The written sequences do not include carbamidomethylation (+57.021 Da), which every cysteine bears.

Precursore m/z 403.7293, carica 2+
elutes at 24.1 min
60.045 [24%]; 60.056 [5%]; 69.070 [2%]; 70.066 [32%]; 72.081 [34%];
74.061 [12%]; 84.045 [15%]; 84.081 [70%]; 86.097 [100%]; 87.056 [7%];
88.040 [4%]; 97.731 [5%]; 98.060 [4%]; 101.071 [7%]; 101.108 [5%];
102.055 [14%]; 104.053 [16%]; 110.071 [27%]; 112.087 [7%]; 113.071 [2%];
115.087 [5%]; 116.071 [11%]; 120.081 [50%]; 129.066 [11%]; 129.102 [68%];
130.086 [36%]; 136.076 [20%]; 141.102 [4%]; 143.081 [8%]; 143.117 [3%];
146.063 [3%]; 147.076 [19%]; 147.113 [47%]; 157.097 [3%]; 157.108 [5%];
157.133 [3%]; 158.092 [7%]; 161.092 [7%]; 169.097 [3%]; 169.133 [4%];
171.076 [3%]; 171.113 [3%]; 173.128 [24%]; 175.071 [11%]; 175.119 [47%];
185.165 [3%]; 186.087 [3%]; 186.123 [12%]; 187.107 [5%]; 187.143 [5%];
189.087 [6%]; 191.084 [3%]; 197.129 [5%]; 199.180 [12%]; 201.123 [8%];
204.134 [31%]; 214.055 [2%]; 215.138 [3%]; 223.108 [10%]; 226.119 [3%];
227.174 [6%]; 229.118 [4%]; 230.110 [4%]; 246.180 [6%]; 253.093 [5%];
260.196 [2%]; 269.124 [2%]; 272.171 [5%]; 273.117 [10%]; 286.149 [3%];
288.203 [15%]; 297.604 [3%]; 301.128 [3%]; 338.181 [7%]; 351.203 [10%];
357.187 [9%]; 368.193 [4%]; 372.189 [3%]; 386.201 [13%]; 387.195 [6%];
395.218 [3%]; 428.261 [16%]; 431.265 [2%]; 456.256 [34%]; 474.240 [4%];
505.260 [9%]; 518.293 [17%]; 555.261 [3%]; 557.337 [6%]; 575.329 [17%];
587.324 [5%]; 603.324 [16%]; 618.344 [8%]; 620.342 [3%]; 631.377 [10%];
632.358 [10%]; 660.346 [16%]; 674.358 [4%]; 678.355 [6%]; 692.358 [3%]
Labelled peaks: 84.081 Imm-K-NH3 | 129.102 y_1-H2O+ | 120.081 Imm-F | 147.113 y_1+ | 130.086 y_1-NH3+ | 456.256 b_4+ | 72.081 Imm-V | 204.134 y_2+ | 575.329 a_5+ | 603.324 b_5+ | 428.261 a_4+ | 660.346 b_6+ | 84.045 Imm-E-H2O | 102.055 Imm-E | 186.123 y_2-H2O+ | 351.203 y_3+ | 357.187 b_3+ | 112.087 Imm-R-NH3 | 101.108 Imm-K | 187.107 y_2-NH3+ | 286.149 b_2+ | 395.218 precursor-NH3++ | 269.124 b_2-NH3+
Candidate sequences:
1) REAVFGK, probability 0.99
Modifications: none | Formula: C36H59N11O10 | Monoisotopic mass: 805.4446 Da | Mass error: -0.7 ppm | Matched intensity: 43% | Backbone bonds with an ion: 5 of 6 | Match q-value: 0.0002 | From protein: Plasma membrane calcium-transporting ATPase 1 (Atp2b1, G5E829) | Measured neutral mass: 805.444 Da

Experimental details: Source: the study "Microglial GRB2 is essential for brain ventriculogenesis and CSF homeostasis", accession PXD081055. Sampled organism(s): Mus musculus. Sample conditions: material: whole brain; genotype: microglia-specific Grb2 knockout (Cx3cr1-Cre Grb2 fl/fl); health: hydrocephalus. The enzyme used for digestion was trypsin. These are HCD spectra acquired on Q Exactive Plus.